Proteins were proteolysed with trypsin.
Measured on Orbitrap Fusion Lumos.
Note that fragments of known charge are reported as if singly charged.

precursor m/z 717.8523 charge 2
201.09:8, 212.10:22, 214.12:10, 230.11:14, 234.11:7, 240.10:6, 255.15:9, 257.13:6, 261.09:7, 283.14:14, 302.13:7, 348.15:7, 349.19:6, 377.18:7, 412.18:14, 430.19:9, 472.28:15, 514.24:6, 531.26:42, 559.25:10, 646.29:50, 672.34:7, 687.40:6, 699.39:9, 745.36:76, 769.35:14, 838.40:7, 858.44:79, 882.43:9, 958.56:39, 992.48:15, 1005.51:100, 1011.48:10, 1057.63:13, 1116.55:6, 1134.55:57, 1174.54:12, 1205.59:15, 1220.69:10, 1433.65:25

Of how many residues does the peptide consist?
Length: 13 residues.

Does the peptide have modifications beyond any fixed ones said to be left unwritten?
No.

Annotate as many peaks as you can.
531.26 [y4]; 646.29 [y5 +D]; 745.36 [y6 +V]; 858.44 [y7 +L]; 1005.51 [y8 +F]; 1134.55 [y9 +E]; 1205.59 [y10 +A]; 230.11 [b3 +AGT]; 430.19 [b5 +AE]; 514.24 [y4-NH3]; 1116.55 [y9-H2O]; 212.10 [b3-H2O]; 283.14 [b4-H2O]; 412.18 [b5-H2O]; 559.25 [b6-H2O]; 672.34 [b7-H2O]; 201.09 [int AE]; 302.13 [int TAE]; 348.15 [int AEF]

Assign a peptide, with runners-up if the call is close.
AGTAEFLVDNQNR
Posterior probability: 0.99
Runners-up: none close

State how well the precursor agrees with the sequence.
The expected m/z is 717.8522, making the error +0.1 ppm.

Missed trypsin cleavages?
The peptide contains none.

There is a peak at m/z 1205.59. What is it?
The signal at m/z 1205.59 corresponds to y10, namely the last 10 residues (AEFLVDNQNR), charge 1+.